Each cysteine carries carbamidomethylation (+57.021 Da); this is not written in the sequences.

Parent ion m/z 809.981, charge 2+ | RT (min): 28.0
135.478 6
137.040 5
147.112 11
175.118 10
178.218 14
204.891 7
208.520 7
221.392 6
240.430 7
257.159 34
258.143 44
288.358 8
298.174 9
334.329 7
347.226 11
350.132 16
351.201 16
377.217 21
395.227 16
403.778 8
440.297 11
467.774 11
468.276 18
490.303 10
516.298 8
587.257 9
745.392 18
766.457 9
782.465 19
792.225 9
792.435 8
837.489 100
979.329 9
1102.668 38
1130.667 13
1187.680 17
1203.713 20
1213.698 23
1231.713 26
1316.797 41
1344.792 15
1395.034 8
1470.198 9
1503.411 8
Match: GILRPQTAPPVTIQK
Reliability: almost certain
Modifications: none
Chemical formula: C73H127N21O20
Calculated monoisotopic mass: 1617.9566 Da
Matched intensity: 62%
Bond coverage: 9 of 14
Protein: alpha-L-rhamnosidase (Fjoh_4085, A5FCH3)
Position in protein: 351-365
Protein's organism: Flavobacterium johnsoniae
Neutral mass: 1617.947 Da
Stretches of unproven order: G1-R4, P5-T7
Fragment assignments: y1 = 147.112 | y2-H2O = 257.159 | y2-NH3 = 258.143 | PVT internal = 298.174 | PPVT internal = 395.227 | b4 = 440.297 | b9^2+ = 467.774 | b10^2+ = 516.298 | b7 = 766.457 | y7 = 782.465 | b8 = 837.489 | a11 = 1102.668 | b11 = 1130.667 | a12 = 1203.713 | b12-H2O = 1213.698 | b12 = 1231.713 | a13 = 1316.797 | b13 = 1344.792

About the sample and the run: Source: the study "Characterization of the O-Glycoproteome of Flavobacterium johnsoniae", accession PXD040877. organism=Flavobacterium johnsoniae UW101. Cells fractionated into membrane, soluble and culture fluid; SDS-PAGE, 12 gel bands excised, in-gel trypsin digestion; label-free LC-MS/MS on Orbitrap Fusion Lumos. Sample details: strain: UW101; material: soluble fraction; extract: SDS-PAGE gel bands, trypsin digest. For digestion, trypsin was used. Run on Orbitrap Fusion Lumos.